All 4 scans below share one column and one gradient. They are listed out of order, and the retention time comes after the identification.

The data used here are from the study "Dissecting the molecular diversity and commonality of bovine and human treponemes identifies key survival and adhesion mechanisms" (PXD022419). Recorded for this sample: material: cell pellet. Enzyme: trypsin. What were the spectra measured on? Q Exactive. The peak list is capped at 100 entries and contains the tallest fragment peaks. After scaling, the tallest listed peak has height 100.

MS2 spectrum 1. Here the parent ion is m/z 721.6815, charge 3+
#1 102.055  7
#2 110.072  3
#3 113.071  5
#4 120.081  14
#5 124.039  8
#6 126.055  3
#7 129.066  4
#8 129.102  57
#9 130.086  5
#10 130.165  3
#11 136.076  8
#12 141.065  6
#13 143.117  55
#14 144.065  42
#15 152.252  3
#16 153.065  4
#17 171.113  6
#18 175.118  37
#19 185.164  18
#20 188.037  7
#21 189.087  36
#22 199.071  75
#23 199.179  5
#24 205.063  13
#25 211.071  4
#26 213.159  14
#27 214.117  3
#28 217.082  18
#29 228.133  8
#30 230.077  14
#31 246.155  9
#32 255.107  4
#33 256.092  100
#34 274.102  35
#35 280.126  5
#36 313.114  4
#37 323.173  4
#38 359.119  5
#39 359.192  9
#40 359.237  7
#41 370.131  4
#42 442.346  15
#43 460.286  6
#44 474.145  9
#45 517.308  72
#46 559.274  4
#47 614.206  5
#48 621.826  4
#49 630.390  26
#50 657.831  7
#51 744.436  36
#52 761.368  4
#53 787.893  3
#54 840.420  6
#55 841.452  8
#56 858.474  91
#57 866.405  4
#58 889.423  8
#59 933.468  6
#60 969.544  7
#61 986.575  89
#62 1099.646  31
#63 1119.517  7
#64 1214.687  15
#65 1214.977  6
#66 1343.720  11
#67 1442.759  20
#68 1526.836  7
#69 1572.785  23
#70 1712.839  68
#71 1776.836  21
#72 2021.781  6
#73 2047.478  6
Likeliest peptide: DTGIGM[Oxidation]NDEDIKNNLGTIAR 0.99
Peak annotations:
ion	m/z
y1	175.118
y2	246.155
y3	359.237
y4	460.286
y5	517.308
y6	630.390
y7	744.436
y8	858.474
y9	986.575
y10	1099.646
y11	1214.687
y12	1343.720
y14	1572.785
y16	1776.836
b2	217.082
b3	274.102
y8-NH3	841.452
y9-NH3	969.544
y16-CH4SO	1712.839
b2-H2O	199.071
b3-H2O	256.092
a2	189.087
internal-GI-CO	143.117
internal-GI	171.113
internal-GM[Oxidation]	205.063
internal-NL	228.133
internal-ND	230.077
internal-NDE	359.119
internal-NDED	474.145
E immonium	102.055
RT: 48.8 min

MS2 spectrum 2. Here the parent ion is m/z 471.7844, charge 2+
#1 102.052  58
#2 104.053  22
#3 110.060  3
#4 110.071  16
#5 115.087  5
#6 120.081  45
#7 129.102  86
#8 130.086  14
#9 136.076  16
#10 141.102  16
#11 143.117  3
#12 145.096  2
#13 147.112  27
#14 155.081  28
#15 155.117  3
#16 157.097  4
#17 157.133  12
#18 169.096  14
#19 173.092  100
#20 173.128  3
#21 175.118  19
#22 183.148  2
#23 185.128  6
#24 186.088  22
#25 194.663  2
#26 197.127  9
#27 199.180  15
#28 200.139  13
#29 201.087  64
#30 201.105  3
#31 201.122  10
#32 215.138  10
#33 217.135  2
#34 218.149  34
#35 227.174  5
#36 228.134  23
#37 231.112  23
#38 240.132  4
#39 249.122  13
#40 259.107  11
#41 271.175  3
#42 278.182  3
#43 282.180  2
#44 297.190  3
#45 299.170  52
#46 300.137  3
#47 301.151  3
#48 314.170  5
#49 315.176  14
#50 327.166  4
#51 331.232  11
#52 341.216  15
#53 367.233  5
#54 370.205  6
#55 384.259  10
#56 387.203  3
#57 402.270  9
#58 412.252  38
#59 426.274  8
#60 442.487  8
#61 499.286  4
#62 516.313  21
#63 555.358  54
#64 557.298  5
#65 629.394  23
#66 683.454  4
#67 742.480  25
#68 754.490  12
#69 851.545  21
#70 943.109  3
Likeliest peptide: AELLNAIAK 0.99
Peak annotations:
ion	m/z
y1	147.112
y2	218.149
y3	331.232
y4	402.270
y5	516.313
y6	629.394
y7	742.480
b2	201.087
b3	314.170
y1-H2O	129.102
y1-NH3	130.086
y2-H2O	200.139
y2-NH3	201.122
y4-H2O	384.259
y5-NH3	499.286
a2	173.092
internal-LNA	299.170
internal-LLN	341.216
internal-NAIA	370.205
internal-LLNA	412.252
Probably mixed in: EFGVMPAKPAIVR, 3+, precursor 472.27. Ions: y1 175.118, y5 555.358, y6 683.454, y7 754.490, y8 851.545
RT: 46.3 min

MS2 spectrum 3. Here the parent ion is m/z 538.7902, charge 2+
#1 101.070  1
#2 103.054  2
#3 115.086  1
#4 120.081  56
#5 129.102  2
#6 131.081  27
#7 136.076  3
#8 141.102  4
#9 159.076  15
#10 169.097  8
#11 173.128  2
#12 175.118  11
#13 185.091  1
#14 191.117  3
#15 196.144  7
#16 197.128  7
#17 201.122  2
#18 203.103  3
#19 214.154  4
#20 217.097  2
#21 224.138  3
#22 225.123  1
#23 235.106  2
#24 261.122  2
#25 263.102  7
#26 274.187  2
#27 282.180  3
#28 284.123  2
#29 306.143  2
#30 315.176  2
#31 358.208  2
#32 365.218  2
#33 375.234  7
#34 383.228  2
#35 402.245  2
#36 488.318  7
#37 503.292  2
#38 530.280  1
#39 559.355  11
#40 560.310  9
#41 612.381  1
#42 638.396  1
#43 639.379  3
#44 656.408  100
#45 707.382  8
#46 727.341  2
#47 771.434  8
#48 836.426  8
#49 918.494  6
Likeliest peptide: SAFDPAITVR 0.99
Peak annotations:
ion	m/z
y1	175.118
y2	274.187
y3	375.234
y4	488.318
y5	559.355
y6	656.408
y7	771.434
y8	918.494
b2	159.076
b3	306.143
y3-NH3	358.208
y6-H2O	638.396
y6-NH3	639.379
a2	131.081
parent-NH3^2	530.280
internal-PA-CO	141.102
internal-PA	169.097
internal-TV-CO	173.128
internal-TV	201.122
internal-FD-CO	235.106
internal-FD	263.102
internal-PAI	282.180
internal-DPA	284.123
internal-PAIT	383.228
F immonium	120.081
Probably mixed in: QLEFGTGGLR, 2+, precursor 539.29. Ions: y4 402.245, y5 503.292, y6 560.310, y7 707.382, y8 836.426
RT: 48.3 min

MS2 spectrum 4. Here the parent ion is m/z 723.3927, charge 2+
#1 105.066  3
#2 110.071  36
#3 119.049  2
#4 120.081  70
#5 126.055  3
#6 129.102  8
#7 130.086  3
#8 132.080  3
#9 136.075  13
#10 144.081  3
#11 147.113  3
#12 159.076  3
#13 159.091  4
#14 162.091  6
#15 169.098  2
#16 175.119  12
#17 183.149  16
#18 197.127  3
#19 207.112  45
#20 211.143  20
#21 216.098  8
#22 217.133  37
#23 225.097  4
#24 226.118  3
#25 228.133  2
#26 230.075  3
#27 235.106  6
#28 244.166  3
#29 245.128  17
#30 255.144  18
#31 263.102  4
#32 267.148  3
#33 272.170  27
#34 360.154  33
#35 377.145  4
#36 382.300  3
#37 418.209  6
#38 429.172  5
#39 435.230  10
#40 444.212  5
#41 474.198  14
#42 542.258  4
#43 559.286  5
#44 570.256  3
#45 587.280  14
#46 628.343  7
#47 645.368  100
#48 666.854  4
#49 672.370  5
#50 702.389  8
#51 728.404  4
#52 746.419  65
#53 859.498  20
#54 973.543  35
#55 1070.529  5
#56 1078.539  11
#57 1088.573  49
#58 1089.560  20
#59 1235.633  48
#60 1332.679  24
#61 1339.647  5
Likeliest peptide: IPFDNLTPLYPR 0.99
Peak annotations:
ion	m/z
y1	175.119
y2	272.170
y3	435.230
y5	645.368
y6	746.419
y7	859.498
y8	973.543
y9	1088.573
y10	1235.633
y11	1332.679
y11^2	666.854
b2	211.143
b5	587.280
y2-NH3	255.144
y3-NH3	418.209
y5-NH3	628.343
y6-H2O	728.404
b5-NH3	570.256
a2	183.149
a5	559.286
internal-PF-CO	217.133
internal-NL	228.133
internal-DN	230.075
internal-FD-CO	235.106
internal-PF	245.128
internal-FD	263.102
internal-PFD	360.154
internal-FDN	377.145
internal-PFDN	474.198
F immonium	120.081
Y immonium	136.075
RT: 66.6 min